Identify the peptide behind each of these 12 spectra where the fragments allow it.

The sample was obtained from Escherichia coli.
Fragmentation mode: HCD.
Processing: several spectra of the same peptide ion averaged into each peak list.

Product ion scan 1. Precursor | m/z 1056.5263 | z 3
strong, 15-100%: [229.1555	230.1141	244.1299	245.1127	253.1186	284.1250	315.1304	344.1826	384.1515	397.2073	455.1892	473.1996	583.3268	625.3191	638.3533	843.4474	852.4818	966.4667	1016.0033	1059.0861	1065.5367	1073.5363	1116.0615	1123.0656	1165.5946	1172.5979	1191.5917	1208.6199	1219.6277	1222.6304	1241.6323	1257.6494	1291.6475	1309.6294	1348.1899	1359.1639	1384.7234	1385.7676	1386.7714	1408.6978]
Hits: {"DAQSALTVSETTFGRDFNEALVHQVVVAY": 0.90}
Monoisotopic mass: 3166.5571 Da | Cleavages seen: 7 of 28 | Source protein: Large ribosomal subunit protein uL4 (rplD, P60723)
Fragment annotation: y2 (253.12) | y21++ (1191.59) | y23++ (1291.65) | y24++ (1348.19) | b3 (315.13) | b5 (473.20) | b24++ (1309.63) | b25++ (1359.16) | b4-H2O (384.15) | b5-H2O (455.19)

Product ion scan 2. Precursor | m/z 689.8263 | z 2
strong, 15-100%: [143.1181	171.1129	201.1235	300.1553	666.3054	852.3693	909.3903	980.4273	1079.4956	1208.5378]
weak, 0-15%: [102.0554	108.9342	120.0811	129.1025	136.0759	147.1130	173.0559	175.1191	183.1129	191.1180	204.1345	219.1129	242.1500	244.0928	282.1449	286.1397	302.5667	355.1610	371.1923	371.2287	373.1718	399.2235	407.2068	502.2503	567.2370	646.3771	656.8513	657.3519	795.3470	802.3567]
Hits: {"AVEVAGGEVC(+57.02)MTR": 0.99}
Monoisotopic mass: 1377.6381 Da | Cleavages seen: 10 of 12
Fragment annotation: y1 (175.12) | y3 (407.21) | y4 (567.24) | y5 (666.31) | y6 (795.35) | y7 (852.37) | y8 (909.39) | y9 (980.43) | y10 (1079.50) | y11 (1208.54) | b2 (171.11) | b3 (300.16) | b4 (399.22) | b3-H2O (282.14) | a2 (143.12) | a4 (371.23) | int(GGE) (244.09) | int(GEV) (286.14) | imm. E (102.06)

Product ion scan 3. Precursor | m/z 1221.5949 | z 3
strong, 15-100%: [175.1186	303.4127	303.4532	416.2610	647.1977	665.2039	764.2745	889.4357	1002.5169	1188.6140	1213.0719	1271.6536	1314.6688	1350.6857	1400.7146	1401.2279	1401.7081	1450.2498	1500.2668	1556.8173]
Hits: {"DDGETM(+15.99)VVTASSVEQNLKDAPASISVITQEDLQR": 0.90}
Monoisotopic mass: 3661.7629 Da | Cleavages seen: 10 of 33 | Source protein: Colicin I receptor (cirA, P17315)
Fragment annotation: y1 (175.12) | y3 (416.26) | y7 (889.44) | y8 (1002.52) | y10 (1188.61) | y14 (1556.82) | y24++ (1314.67) | y26++ (1400.71) | y27++ (1450.25) | b6 (665.20) | b7 (764.27) | b6-H2O (647.20) | y26++ iso1 (1401.23) | y26++ iso2 (1401.71)

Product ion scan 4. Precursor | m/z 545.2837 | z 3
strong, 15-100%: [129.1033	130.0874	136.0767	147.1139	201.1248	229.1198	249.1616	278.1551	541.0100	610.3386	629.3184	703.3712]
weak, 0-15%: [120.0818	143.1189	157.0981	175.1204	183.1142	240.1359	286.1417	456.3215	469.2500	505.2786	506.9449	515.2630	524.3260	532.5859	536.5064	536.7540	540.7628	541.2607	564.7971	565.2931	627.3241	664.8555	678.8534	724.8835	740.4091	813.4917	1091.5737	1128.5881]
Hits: {"DLGEKPFRADQVMK": 0.99}
Monoisotopic mass: 1632.8294 Da | Cleavages seen: 9 of 13 | Source protein: Dual-specificity RNA methyltransferase RlmN (rlmN, P36979)
Fragment annotation: y1 (147.11) | y2 (278.16) | y4 (505.28) | y9 (1091.57) | y10++ (610.34) | y12++ (703.37) | y12+++ (469.25) | y13+++ (506.94) | b2 (229.12) | b3 (286.14) | b10++ (565.29) | b11++ (629.32) | b12++ (678.85) | y1-H2O (129.10) | y1-NH3 (130.09) | a2 (201.12) | imm. F (120.08)

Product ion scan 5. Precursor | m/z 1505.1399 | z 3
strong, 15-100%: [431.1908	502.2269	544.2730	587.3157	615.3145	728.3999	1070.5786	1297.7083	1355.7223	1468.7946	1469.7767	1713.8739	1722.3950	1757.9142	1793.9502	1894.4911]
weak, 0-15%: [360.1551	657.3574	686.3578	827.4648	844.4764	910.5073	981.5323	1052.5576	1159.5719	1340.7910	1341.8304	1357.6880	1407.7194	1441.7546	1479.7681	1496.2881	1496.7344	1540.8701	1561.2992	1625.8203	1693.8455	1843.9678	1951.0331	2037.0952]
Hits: {"APFDAIIVTAAPPEIPTALMTQLDEGGILVLPVGEEHQYLKR": 0.90}
Monoisotopic mass: 4512.3978 Da | Cleavages seen: 12 of 41 | Source protein: Protein-L-isoaspartate O-methyltransferase (pcm, P0A7A5)
Fragment annotation: y6 (844.48) | y9 (1159.57) | y11 (1355.72) | y12 (1468.79) | y18 (2037.10) | y31++ (1722.40) | y32++ (1757.91) | y34++ (1843.97) | b4 (431.19) | b5 (502.23) | b6 (615.31) | b7 (728.40) | b8 (827.46) | b11 (1070.58) | y31-NH3++ (1713.87) | b9-H2O (910.51) | b10-H2O (981.53) | b11-H2O (1052.56) | a6 (587.32) | int(PFD) (360.16) | int(PFDAI) (544.27) | int(PFDAII) (657.36) | y12 iso1 (1469.78)

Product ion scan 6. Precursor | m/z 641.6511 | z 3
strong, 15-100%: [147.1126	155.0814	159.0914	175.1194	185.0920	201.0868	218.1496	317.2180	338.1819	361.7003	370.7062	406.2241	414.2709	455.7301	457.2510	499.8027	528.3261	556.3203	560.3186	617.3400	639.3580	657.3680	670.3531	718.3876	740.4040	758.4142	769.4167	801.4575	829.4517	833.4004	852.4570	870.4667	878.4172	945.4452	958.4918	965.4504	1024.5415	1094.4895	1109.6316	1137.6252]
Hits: {"ARGATVTTAESC(+57.02)TGGWVAK": 0.99}
Monoisotopic mass: 1921.9316 Da | Cleavages seen: 13 of 18 | Source protein: Nicotinamide-nucleotide amidohydrolase PncC (pncC, P0A6G3)
Fragment annotation: y1 (147.11) | y2 (218.15) | y3 (317.22) | y5 (560.32) | y6 (617.34) | y7 (718.39) | y8 (878.42) | y9 (965.45) | y10 (1094.49) | b5 (457.25) | b6 (556.32) | b7 (657.37) | b8 (758.41) | b9 (829.45) | b10 (958.49) | b7-H2O (639.36) | b8-H2O (740.40) | b8-H2O++ (370.71) | b9-H2O++ (406.22) | a6 (528.33) | a9 (801.46) | int(AE) (201.09) | imm. W (159.09)

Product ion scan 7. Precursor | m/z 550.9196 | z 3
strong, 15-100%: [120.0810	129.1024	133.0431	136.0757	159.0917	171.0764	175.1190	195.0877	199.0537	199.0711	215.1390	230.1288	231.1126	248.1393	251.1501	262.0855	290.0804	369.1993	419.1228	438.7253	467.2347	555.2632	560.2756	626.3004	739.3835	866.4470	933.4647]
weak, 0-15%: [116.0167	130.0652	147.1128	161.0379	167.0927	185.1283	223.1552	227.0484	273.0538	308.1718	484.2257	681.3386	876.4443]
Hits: {"C(+57.02)EEIWGHLAADGHR": 0.99}
Monoisotopic mass: 1649.7369 Da | Cleavages seen: 11 of 13 | Source protein: ATP-dependent RNA helicase RhlB (rhlB, P0A8J8)
Fragment annotation: y1 (175.12) | y3 (369.20) | y4 (484.23) | y5 (555.26) | y6 (626.30) | y7 (739.38) | y8 (876.44) | y8++ (438.73) | y9 (933.46) | y9++ (467.23) | y10++ (560.28) | y12++ (681.34) | b2 (290.08) | b3 (419.12) | a1 (133.04) | a2 (262.09) | int(GH-CO) (167.09) | int(LA) (185.13) | int(GH) (195.09) | int(HL-CO) (223.16) | int(HL) (251.15) | int(GHL) (308.17) | imm. W (159.09)

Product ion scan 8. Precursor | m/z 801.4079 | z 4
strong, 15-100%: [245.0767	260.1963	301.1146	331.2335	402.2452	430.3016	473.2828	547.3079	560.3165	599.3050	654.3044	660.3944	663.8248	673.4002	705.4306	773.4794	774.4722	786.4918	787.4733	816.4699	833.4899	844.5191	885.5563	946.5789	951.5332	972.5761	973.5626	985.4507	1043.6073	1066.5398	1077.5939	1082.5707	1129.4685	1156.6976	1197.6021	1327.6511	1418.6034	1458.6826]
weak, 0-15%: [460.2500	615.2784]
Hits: {"C(+57.02)VGPEEKIVGIHGIGFGMDEMLQGFAVALK": 0.60}
Fragment annotation: y2 (260.20) | y3 (331.23) | y4 (430.30) | y7 (705.43) | y8 (833.49) | y9 (946.58) | y10 (1077.59) | y8-NH3 (816.47)

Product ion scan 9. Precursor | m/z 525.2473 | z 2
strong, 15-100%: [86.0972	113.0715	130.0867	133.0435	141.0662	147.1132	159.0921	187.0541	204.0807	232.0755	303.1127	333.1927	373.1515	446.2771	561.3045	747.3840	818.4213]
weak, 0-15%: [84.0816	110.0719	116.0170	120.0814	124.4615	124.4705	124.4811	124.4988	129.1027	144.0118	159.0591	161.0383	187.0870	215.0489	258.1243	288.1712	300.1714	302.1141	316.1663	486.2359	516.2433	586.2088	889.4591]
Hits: {"C(+57.02)AAWDLWK": 0.99}
Monoisotopic mass: 1048.4800 Da | Cleavages seen: 7 of 7 | Source protein: Coupling protein TraD (traD, P09130)
Fragment annotation: y1 (147.11) | y2 (333.19) | y3 (446.28) | y4 (561.30) | y5 (747.38) | y6 (818.42) | y7 (889.46) | b2 (232.08) | b3 (303.11) | y1-H2O (129.10) | y1-NH3 (130.09) | y2-NH3 (316.17) | b5-H2O (586.21) | a1 (133.04) | a2 (204.08) | p-H2O++ (516.24) | int(AW) (258.12) | int(LW) (300.17) | int(WD) (302.11) | int(AWD) (373.15) | int(AWDL) (486.24) | imm. K-NH3 (84.08) | imm. L/I (86.10) | imm. W (159.09)

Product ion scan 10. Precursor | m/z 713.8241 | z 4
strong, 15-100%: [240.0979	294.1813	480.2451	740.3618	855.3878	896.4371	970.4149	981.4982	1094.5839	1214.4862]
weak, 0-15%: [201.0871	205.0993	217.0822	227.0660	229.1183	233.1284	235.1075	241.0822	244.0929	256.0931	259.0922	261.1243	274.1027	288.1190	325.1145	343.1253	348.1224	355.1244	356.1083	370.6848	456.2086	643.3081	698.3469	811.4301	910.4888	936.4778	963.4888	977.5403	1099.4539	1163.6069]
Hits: {"DASSIVLHSALSAEEQDEDDPYADFK": 0.90}
Monoisotopic mass: 2851.2672 Da | Cleavages seen: 11 of 25 | Source protein: Uncharacterized protein YaiL (yaiL, P51024)
Fragment annotation: y2 (294.18) | y4 (480.25) | y5 (643.31) | y6 (740.36) | y6++ (370.68) | y7 (855.39) | y8 (970.41) | y9 (1099.45) | y10 (1214.49) | b3 (274.10) | b10 (981.50) | b11 (1094.58) | b3-H2O (256.09) | b4-H2O (343.13) | b5-H2O (456.21) | b10-H2O (963.49) | b12-H2O (1163.61) | int(AE) (201.09) | int(PY-CO) (233.13) | int(YA) (235.11) | int(EE-H2O) (241.08) | int(QD) (244.09) | int(EE) (259.09) | int(PY) (261.12) | int(SAE) (288.12)

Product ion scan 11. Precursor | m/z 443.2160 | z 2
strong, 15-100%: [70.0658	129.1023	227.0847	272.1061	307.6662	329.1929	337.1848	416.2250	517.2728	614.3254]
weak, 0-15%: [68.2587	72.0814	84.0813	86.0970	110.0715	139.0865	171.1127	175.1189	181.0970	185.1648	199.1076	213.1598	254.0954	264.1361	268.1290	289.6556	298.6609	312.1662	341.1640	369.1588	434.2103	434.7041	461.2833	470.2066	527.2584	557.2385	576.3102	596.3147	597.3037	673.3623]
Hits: {"C(+39.99)KPTSPGR": 0.99}
Monoisotopic mass: 884.4174 Da | Cleavages seen: 5 of 7 | Source protein: Large ribosomal subunit protein uL2 (rplB, P60422)
Fragment annotation: y1 (175.12) | y3 (329.19) | y4 (416.23) | y5 (517.27) | y6 (614.33) | y6++ (307.67) | b2 (272.11) | b3 (369.16) | b4 (470.21) | b5 (557.24) | y3-NH3 (312.17) | y6-H2O (596.31) | y6-NH3 (597.30) | y6-H2O++ (298.66) | b2-H2O (254.10) | a3 (341.16) | p-H2O++ (434.21) | p-NH3++ (434.70) | int(PT-CO) (171.11) | int(PT-H2O) (181.10) | int(PT) (199.11) | imm. P (70.07) | imm. K-NH3 (84.08)

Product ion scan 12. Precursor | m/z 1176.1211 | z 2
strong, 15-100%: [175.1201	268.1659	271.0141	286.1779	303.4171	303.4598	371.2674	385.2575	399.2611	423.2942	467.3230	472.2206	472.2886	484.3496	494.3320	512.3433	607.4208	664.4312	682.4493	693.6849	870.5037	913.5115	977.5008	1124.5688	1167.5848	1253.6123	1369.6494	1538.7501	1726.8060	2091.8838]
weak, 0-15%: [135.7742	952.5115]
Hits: {"ATLLLLGMGLDEFSM(+15.99)SAISIPR": 0.99}
Monoisotopic mass: 2350.2276 Da | Cleavages seen: 13 of 21 | Source protein: Phosphoenolpyruvate-protein phosphotransferase (ptsI, P08839)
Fragment annotation: y1 (175.12) | y3 (385.26) | y4 (472.29) | y9 (977.50) | y10 (1124.57) | y11 (1253.61) | y14 (1538.75) | y16 (1726.81) | b3 (286.18) | b4 (399.26) | b5 (512.34) | b7 (682.45) | b9 (870.50) | y9-CH4SO (913.51) | b3-H2O (268.17) | b5-H2O (494.33) | b6-H2O (607.42) | b7-H2O (664.43) | a4 (371.27) | a5 (484.35) | p-NH3++ (1167.58)